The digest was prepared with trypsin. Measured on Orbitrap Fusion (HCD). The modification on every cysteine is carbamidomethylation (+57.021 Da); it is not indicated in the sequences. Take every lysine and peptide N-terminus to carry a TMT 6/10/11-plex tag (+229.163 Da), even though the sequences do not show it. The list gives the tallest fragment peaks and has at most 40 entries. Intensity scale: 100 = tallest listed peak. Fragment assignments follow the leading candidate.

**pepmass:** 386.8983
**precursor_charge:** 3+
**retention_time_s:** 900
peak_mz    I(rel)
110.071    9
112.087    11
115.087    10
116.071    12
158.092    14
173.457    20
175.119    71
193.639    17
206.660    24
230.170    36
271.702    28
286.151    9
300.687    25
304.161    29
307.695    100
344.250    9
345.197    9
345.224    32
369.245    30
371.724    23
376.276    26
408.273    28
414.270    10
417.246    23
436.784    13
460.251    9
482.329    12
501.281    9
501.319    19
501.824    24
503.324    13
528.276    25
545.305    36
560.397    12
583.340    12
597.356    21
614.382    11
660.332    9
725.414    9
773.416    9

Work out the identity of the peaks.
{"175.119": "y1 +R", "304.161": "y2 +E", "417.246": "y3 +L", "545.305": "y4 +Q", "660.332": "y5 +D", "773.416": "y6 +L", "193.639": "b1++ +R", "614.382": "b3 +LD", "307.695": "b3++", "371.724": "b4++ +Q", "158.092": "y1-NH3", "286.151": "y2-H2O", "528.276": "y4-NH3", "482.329": "b2-NH3", "597.356": "b3-NH3", "725.414": "b4-NH3", "112.087": "immonium R-NH3", "230.170": "whole tag"}

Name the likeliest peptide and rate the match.
1) RLDQLER [99%]

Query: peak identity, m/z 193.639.
m/z: 193.639 | Ion: b1++ | Description: the first residue (R), charge 2+